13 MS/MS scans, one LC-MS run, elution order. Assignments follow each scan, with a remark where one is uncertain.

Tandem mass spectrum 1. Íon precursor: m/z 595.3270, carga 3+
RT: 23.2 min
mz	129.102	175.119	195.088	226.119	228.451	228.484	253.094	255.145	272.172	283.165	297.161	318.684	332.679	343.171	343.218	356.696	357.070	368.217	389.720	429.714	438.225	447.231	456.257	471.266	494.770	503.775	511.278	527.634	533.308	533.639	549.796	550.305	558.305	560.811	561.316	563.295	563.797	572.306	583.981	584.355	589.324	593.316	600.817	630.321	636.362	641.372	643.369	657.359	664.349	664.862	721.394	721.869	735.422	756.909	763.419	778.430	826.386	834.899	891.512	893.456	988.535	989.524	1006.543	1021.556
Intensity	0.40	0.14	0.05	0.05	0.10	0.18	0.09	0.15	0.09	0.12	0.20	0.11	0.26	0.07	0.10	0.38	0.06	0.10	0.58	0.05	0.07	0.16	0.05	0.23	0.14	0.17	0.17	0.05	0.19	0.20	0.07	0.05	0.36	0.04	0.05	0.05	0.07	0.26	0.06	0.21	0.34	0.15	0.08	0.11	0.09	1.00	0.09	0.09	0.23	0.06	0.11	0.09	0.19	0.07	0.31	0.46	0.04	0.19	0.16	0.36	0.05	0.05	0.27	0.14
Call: LPLHAFLDNVGWFVR
Match confidence: very likely
Mods: none
Species: Homo sapiens
Neutral mass: 1782.959 Da
Assignments:
  175.119 y1+ +R
  664.349 y5+
  332.679 y5++
  763.419 y6+ +V
  1021.556 b9+
  511.278 b9++
  560.811 b10++ +V
  589.324 b11++ +G
  721.869 y12-H2O++
  561.316 b10++ iso1

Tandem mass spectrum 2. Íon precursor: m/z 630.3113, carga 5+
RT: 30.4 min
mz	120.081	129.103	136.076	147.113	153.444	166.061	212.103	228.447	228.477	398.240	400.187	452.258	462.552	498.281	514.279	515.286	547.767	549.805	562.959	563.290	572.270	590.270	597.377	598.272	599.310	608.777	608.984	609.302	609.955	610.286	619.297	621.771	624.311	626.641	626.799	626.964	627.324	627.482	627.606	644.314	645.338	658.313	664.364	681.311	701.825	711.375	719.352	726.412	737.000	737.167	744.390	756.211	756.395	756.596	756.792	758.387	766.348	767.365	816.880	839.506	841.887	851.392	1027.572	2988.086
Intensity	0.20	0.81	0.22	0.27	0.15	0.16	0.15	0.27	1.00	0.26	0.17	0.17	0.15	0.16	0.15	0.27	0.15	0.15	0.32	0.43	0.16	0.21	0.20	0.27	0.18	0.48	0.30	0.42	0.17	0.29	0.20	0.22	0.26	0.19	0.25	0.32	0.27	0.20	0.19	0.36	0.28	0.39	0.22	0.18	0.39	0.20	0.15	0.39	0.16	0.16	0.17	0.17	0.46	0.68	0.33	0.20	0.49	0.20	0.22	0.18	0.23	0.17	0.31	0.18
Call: QDRNQRPSSM[Oxidation]VSETSTAGTASTLEAKPGPK
Match confidence: very likely
Mods: oxidation on M10
Species: Homo sapiens
Neutral mass: 3146.520 Da
Assignments:
  147.113 y1+ +K
  398.240 y4+ +PGP
  597.377 y6+ +AK
  726.412 y7+ +E
  839.506 y8+ +L
  1027.572 y10+ +ST
  549.805 y11++ +A
  664.364 y14++ +AGT
  400.187 b3+ +QDR
  608.777 b10++
  658.313 b11++ +V
  701.825 b12++ +S
  766.348 b13++ +E
  816.880 b14++ +T
  129.103 y1-H2O+
  851.392 b15-H2O++

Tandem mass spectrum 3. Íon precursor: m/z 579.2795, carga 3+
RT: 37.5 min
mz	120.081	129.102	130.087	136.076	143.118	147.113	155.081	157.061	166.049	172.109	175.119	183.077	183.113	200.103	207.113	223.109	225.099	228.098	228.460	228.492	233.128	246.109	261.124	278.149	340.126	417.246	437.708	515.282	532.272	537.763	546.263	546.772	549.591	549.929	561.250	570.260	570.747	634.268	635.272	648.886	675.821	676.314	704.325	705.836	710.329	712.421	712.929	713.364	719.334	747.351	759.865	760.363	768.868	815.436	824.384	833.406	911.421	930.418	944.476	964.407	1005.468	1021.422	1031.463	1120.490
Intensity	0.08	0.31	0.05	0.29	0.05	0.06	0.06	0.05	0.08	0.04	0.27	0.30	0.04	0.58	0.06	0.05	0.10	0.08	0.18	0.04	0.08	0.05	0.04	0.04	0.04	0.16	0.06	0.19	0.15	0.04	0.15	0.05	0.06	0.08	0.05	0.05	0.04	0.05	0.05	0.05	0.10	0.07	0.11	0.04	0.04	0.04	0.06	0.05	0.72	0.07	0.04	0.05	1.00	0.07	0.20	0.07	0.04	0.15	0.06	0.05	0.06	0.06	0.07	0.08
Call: AQVSYRTPEGDDLER
Match confidence: near certain
Mods: none
Species: Homo sapiens
Neutral mass: 1734.817 Da
Assignments:
  175.119 y1+ +R
  417.246 y3+ +LE
  532.272 y4+ +D
  704.325 y6+ +GD
  930.418 y8+ +PE
  1031.463 y9+ +T
  675.821 y11++ +YR
  719.334 y12++ +S
  768.868 y13++ +V
  200.103 b2+ +AQ
  710.329 y12-H2O++
  759.865 y13-H2O++
  760.363 y13-NH3++
  824.384 y14-NH3++
  183.077 b2-NH3+
  172.109 a2+
  136.076 imm(Y)

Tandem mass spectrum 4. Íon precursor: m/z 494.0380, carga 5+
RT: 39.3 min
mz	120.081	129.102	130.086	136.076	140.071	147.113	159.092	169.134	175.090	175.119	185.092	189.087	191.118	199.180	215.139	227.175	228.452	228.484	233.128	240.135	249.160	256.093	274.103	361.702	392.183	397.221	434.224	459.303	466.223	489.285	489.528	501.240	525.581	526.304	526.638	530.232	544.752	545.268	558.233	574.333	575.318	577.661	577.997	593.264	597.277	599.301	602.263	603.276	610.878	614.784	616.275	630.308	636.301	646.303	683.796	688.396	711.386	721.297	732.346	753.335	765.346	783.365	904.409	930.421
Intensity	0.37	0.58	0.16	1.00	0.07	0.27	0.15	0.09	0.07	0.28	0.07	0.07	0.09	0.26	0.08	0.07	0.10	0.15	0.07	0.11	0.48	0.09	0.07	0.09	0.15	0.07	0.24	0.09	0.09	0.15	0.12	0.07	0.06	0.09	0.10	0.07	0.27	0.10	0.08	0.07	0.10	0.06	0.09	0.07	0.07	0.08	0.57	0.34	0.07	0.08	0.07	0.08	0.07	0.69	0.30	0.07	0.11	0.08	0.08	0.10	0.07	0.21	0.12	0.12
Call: LLETCVSEQHEYHWHDGVKR
Match confidence: very likely
Mods: none
Species: Homo sapiens
Neutral mass: 2465.154 Da
Assignments:
  175.119 y1+ +R
  459.303 y4+ +GVK
  574.333 y5+ +D
  711.386 y6+ +H
  599.301 y9++ +YHW
  732.346 y11++ +HE
  904.409 y14++ +SEQ
  603.276 y14+++
  636.301 y15+++ +V
  227.175 b2+ +LL
  199.180 a2+
  558.233 int(QHEY)
  136.076 imm(Y)
  159.092 imm(W)
Likely interfering peptide: LYDSAFHPDTGEK/3 at m/z 493.90, with y1+ 147.113, b3+ 392.183, y4+ 434.224, y6+ 646.303, y7+ 783.365

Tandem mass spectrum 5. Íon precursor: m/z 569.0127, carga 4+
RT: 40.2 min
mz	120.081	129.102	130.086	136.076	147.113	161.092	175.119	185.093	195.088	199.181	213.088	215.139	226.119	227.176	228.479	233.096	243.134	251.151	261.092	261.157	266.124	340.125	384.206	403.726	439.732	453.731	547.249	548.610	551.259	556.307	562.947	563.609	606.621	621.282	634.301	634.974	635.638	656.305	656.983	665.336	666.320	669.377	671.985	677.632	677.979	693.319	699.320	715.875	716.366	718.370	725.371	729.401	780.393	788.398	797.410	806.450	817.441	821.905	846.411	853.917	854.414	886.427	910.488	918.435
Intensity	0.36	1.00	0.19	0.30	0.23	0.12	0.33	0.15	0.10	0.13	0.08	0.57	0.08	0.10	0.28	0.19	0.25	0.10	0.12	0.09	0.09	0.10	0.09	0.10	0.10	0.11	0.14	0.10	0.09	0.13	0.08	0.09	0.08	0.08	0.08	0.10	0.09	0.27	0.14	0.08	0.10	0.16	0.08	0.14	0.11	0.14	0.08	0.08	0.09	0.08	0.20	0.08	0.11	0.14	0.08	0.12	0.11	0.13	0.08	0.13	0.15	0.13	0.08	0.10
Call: LEMEM[Oxidation]EAARHEHQVM[Oxidation]LMR
Match confidence: long shot
Other contenders: LEM[Oxidation]EMEAARHEHQVM[Oxidation]LMR, long shot; LEMEM[Oxidation]EAARHEHQVMLM[Oxidation]R, long shot; LEM[Oxidation]EMEAARHEHQVMLM[Oxidation]R, long shot
The doubt is over which residue is modified.
Neutral mass: 2272.022 Da
Assignments (best match):
  175.119 y1+ +R
  665.336 y5+
  677.632 y16+++
  243.134 b2+ +LE
  215.139 a2+

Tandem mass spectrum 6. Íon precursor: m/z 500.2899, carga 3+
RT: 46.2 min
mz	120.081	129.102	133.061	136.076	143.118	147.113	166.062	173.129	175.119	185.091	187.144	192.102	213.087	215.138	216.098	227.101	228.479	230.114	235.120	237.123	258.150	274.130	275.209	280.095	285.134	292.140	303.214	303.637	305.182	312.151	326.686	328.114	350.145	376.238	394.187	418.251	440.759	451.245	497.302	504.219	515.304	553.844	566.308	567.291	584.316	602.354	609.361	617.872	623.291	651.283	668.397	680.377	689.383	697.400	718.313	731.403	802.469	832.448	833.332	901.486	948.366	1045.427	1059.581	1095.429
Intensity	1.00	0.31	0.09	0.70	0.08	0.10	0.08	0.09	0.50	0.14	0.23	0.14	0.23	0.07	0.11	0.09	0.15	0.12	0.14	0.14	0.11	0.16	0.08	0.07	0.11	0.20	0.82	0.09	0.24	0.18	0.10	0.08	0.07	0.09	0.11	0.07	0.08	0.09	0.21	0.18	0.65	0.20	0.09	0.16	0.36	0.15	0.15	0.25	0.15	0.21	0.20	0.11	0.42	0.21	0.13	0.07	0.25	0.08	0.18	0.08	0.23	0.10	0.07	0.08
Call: KNIGNGIISSPLTGK
Match confidence: very likely
Mods: none
Species: Homo sapiens
Neutral mass: 1497.848 Da
Assignments:
  147.113 y1+ +K
  305.182 y3+ +TG
  602.354 y6+ +SPL
  689.383 y7+ +S
  802.469 y8+ +I
  584.316 b6+
  697.400 b7+ +I
  129.102 y1-H2O+
  566.308 b6-H2O+
  567.291 b6-NH3+
  680.377 b7-NH3+

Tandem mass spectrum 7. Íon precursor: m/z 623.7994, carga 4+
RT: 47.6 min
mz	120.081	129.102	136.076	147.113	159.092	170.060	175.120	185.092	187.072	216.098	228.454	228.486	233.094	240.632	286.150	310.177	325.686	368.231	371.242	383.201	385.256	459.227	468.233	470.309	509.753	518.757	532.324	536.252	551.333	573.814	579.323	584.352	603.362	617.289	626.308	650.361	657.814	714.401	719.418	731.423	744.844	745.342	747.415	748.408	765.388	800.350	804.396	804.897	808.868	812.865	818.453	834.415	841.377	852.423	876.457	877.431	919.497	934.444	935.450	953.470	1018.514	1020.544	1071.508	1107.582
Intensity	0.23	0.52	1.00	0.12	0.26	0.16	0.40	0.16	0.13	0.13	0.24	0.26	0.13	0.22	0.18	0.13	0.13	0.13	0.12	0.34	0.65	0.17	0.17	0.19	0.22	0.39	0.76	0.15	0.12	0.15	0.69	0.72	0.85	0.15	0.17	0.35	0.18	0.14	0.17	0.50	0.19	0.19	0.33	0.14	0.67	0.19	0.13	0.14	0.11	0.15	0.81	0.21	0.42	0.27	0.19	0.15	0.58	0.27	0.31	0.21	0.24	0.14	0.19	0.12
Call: RLTVNYEQCASGVHGPEGFHYK
Match confidence: near certain
Mods: none
Species: Homo sapiens
Neutral mass: 2491.168 Da
Assignments:
  147.113 y1+ +K
  310.177 y2+ +Y
  877.431 y7+
  934.444 y8+ +G
  1071.508 y9+ +H
  536.252 y9++
  657.814 y12++ +SGV
  744.844 y14++ +CA
  808.868 y15++ +Q
  371.242 b3+ +RLT
  470.309 b4+ +V
  584.352 b5+ +N
  747.415 b6+ +Y
  876.457 b7+ +E
  129.102 y1-H2O+
  800.350 y15-NH3++
  719.418 a6+
  216.098 int(ASG)
  120.081 imm(F)
  136.076 imm(Y)
  745.342 y14++ iso1
  935.450 y8+ iso1

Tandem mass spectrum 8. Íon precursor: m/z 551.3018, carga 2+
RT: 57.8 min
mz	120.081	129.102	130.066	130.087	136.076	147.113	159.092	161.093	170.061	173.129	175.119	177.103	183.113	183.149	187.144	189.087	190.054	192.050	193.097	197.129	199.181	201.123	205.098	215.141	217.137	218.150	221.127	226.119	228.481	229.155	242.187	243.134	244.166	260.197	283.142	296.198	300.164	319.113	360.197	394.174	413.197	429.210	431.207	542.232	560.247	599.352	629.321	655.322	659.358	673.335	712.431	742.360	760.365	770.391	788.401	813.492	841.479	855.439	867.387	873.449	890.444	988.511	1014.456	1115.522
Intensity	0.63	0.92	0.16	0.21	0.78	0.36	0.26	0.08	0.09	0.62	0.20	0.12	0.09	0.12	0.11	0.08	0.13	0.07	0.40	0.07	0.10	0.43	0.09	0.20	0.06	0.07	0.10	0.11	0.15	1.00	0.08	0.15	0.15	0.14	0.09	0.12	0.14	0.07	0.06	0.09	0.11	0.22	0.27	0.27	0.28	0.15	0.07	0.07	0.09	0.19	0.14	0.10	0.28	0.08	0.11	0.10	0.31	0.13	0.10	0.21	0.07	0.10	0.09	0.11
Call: ISIEGNKMPL
Match confidence: near certain
Mods: none
Species: Homo sapiens
Neutral mass: 1100.589 Da
Assignments:
  229.155 y2+ +PL
  360.197 y3+ +M
  659.358 y6+ +GNK
  788.401 y7+ +E
  988.511 y9+ +SI
  201.123 b2+ +IS
  873.449 b8+
  770.391 y7-H2O+
  183.113 b2-H2O+
  296.198 b3-H2O+
  855.439 b8-H2O+
  173.129 a2+
  429.210 int(EGNK)
  431.207 int(GNKM)

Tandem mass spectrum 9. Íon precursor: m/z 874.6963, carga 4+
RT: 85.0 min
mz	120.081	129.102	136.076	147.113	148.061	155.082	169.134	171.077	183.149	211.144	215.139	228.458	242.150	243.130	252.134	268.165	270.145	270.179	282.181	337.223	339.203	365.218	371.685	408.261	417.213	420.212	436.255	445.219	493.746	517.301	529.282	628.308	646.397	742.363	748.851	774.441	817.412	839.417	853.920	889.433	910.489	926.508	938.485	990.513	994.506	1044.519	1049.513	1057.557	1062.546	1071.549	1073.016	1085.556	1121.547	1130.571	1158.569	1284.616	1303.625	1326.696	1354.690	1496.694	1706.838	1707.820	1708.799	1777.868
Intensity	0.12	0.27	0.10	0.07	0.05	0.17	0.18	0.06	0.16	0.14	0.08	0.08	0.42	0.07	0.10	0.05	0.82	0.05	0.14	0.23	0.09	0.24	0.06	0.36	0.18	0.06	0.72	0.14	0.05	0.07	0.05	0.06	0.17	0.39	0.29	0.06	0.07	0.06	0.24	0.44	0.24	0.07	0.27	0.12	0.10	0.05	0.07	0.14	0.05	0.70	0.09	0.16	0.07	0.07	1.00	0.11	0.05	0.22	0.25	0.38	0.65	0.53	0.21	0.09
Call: [Acetyl]-AGVFPYRGPGNPVPGPLAPLPDYMSEEKLQEK
Match confidence: near certain
Mods: acetylation on the N-terminus
Species: Homo sapiens
Neutral mass: 3494.756 Da
Assignments:
  147.113 y1+ +K
  517.301 y4+ +LQE
  774.441 y6+ +EK
  990.513 y8+ +SE
  1121.547 y9+ +M
  1284.616 y10+ +Y
  1496.694 y12+ +PD
  748.851 y12++
  1706.838 y14+ +PL
  853.920 y14++
  1777.868 y15+ +A
  889.433 y15++
  994.506 y17++ +PL
  1071.549 y19++ +PG
  171.077 b2+ +[Acetyl]-AG
  270.145 b3+ +V
  417.213 b4+ +F
  1044.519 b10+
  1158.569 b11+ +N
  1354.690 b13+ +PV
  129.102 y1-H2O+
  1062.546 y19-H2O++
  252.134 b3-H2O+
  242.150 a3+
  1130.571 a11+
  1326.696 a13+
  155.082 int(GP)
  183.149 int(PL-CO)
  211.144 int(PL)
  268.165 int(GPL)
  282.181 int(PLA)
  339.203 int(GPLA)
  365.218 int(PGPL)
  436.255 int(PGPLA)
  120.081 imm(F)
  136.076 imm(Y)

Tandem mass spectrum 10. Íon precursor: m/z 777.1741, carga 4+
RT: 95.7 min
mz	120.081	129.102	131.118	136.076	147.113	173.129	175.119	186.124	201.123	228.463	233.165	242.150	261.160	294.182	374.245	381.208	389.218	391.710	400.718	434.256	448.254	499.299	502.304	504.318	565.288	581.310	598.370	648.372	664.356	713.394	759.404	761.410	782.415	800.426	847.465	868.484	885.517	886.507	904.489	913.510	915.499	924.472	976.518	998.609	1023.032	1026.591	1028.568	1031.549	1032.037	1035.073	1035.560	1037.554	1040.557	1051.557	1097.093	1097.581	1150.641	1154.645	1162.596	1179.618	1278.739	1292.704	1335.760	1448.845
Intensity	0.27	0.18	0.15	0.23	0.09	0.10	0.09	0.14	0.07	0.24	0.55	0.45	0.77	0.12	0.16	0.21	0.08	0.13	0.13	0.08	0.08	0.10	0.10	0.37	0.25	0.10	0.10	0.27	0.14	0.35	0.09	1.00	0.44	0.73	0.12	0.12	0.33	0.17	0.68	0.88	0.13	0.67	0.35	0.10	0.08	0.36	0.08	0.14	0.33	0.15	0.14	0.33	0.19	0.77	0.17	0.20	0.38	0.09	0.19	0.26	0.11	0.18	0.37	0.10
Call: ARGLTVDSILQTDDATLGKLIYPVGFWR
Match confidence: near certain
Mods: none
Species: Homo sapiens
Neutral mass: 3104.667 Da
Assignments:
  175.119 y1+ +R
  565.288 y4+ +GFW
  664.356 y5+ +V
  761.410 y6+ +P
  381.208 y6++
  924.472 y7+ +Y
  1037.554 y8+ +I
  1150.641 y9+ +L
  1278.739 y10+ +K
  1335.760 y11+ +G
  1448.845 y12+ +L
  868.484 y15++ +DAT
  976.518 y17++ +TD
  1040.557 y18++ +Q
  1097.093 y19++ +L
  499.299 b5+
  598.370 b6+ +V
  713.394 b7+ +D
  800.426 b8+ +S
  400.718 b8++
  913.510 b9+ +I
  1026.591 b10+ +L
  1154.645 b11+ +Q
  1035.073 b20++
  1031.549 y18-H2O++
  1032.037 y18-NH3++
  391.710 b8-H2O++
  448.254 b9-H2O++
  885.517 a9+
  173.129 int(TV-CO)
  186.124 int(GK)
  201.123 int(TV)
  242.150 int(LQ)
  120.081 imm(F)
  136.076 imm(Y)

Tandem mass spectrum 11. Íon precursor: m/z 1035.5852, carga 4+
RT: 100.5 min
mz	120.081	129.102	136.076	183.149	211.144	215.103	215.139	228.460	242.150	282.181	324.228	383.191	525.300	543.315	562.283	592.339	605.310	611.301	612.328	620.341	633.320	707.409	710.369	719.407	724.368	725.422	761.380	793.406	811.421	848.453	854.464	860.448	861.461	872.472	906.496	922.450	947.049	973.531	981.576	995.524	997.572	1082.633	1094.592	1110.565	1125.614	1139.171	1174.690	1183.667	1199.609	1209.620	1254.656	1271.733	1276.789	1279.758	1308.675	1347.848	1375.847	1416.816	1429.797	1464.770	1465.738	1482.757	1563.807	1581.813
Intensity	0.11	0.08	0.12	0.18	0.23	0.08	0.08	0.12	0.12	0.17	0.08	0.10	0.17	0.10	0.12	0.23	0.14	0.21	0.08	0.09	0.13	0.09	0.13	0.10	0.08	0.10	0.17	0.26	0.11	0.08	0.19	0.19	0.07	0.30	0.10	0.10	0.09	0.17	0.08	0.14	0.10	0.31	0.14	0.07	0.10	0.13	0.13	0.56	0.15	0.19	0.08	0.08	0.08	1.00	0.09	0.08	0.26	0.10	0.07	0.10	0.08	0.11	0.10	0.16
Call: SKGIAYVEFVDVSSVPLAIGLTGQRVLGVPIIVQASQAEK
Match confidence: near certain
Mods: none
Species: Homo sapiens
Neutral mass: 4138.312 Da
Assignments:
  562.283 y5+
  633.320 y6+ +A
  761.380 y7+ +Q
  860.448 y8+ +V
  973.531 y9+ +I
  1183.667 y11+ +PI
  592.339 y11++
  947.049 y18++
  997.572 y19++ +T
  1082.633 y21++ +GL
  1139.171 y22++ +I
  1174.690 y23++ +A
  1279.758 y25++ +PL
  620.341 b6+
  719.407 b7+ +V
  848.453 b8+ +E
  995.524 b9+ +F
  1094.592 b10+ +V
  1209.620 b11+ +D
  605.310 b11++
  1308.675 b12+ +V
  1482.757 b14+ +SS
  1581.813 b15+ +V
  129.102 y1-H2O+
  1465.738 b14-NH3+
  1563.807 b15-H2O+
  183.149 int(PL-CO)
  211.144 int(PL)
  215.103 int(VD)
  215.139 int(LT)
  282.181 int(PLA)
  324.228 int(PII)
  120.081 imm(F)
  136.076 imm(Y)
Likely interfering peptide: QITSISIEPGVEVEVTIADA/2 at m/z 1036.05, with b2+ 242.150, b5+ 543.315, b8+ 872.472, b11+ 1125.614, y12+ 1199.609, b12+ 1254.656

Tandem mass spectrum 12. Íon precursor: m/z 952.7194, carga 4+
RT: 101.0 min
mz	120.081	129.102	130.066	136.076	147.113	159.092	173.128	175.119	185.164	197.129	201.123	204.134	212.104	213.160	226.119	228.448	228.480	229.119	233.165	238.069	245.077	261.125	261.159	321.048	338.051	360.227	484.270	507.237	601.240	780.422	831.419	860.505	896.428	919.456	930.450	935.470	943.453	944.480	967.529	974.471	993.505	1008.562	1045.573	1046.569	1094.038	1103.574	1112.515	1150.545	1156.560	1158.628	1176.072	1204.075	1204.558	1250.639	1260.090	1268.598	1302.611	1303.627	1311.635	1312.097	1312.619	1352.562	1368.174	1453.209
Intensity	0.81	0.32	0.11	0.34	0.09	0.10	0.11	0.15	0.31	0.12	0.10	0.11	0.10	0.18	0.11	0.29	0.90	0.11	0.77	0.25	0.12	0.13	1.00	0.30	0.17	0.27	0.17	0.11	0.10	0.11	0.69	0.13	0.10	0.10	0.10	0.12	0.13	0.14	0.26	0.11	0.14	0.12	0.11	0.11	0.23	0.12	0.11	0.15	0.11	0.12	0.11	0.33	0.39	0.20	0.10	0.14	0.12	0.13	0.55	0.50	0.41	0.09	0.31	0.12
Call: FLVLDEADGLLSQGYSDFINRMHNQIPQVTSDGK
Match confidence: very likely
Mods: none
Species: Homo sapiens
Neutral mass: 3806.848 Da
Assignments:
  147.113 y1+ +K
  204.134 y2+ +G
  507.237 y5+ +TSD
  831.419 y8+ +PQV
  919.456 y16++
  1094.038 y19++ +SDF
  1204.075 y21++ +GY
  1368.174 y24++ +LSQ
  1453.209 y26++ +GL
  1112.515 y30+++
  261.159 b2+ +FL
  360.227 b3+ +V
  1311.635 b23++
  129.102 y1-H2O+
  1302.611 b23-H2O++
  233.165 a2+
  173.128 int(LS-CO)
  185.164 int(LV-CO)
  201.123 int(LS)
  213.160 int(LV)
  226.119 int(PQ)
  229.119 int(LD)
  245.077 int(DE)
  120.081 imm(F)
  136.076 imm(Y)

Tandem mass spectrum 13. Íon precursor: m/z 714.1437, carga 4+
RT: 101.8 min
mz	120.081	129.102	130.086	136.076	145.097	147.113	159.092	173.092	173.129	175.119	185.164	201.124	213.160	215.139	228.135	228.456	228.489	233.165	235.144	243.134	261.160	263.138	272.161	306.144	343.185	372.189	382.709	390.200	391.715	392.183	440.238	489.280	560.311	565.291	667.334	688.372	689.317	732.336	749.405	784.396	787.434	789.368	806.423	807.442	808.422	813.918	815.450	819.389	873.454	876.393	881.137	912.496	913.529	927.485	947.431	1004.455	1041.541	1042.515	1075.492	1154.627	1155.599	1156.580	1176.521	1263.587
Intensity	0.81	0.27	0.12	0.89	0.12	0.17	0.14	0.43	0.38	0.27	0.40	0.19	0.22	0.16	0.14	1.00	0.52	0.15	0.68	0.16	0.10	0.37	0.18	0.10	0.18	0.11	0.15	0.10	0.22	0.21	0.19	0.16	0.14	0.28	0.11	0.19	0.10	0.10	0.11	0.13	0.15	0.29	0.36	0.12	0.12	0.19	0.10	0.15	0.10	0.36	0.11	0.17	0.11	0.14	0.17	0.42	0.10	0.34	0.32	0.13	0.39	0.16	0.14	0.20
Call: VLFVRNLANTVTEEILEKAFSQFGK
Match confidence: very likely
Mods: none
Species: Homo sapiens
Neutral mass: 2852.546 Da
Assignments:
  147.113 y1+ +K
  784.396 y7+
  912.496 y8+ +K
  1041.541 y9+ +E
  1154.627 y10+ +L
  813.918 y14++
  881.137 y23+++
  213.160 b2+ +VL
  129.102 y1-H2O+
  130.086 y1-NH3+
  185.164 a2+
  120.081 imm(F)
Likely interfering peptide: YVELFLNSTAGASGGAYEHR/3 at m/z 714.68, with y1+ 175.119, b2+ 263.138, b3+ 392.183, y7+ 789.368, y8+ 876.393, y9+ 947.431, y10+ 1004.455, y11+ 1075.492

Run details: The analysed material came from Homo sapiens. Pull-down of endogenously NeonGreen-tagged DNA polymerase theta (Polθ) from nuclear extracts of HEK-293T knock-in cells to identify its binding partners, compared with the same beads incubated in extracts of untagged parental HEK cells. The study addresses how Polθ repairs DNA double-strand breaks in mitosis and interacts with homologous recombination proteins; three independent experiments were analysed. Experimental condition: strain: HEK-293T; material: nuclear extract; extract: mNeonGreen-Trap immunoprecipitation. Proteins were digested with trypsin. Fragmentation: HCD; instrument: Orbitrap Exploris 480.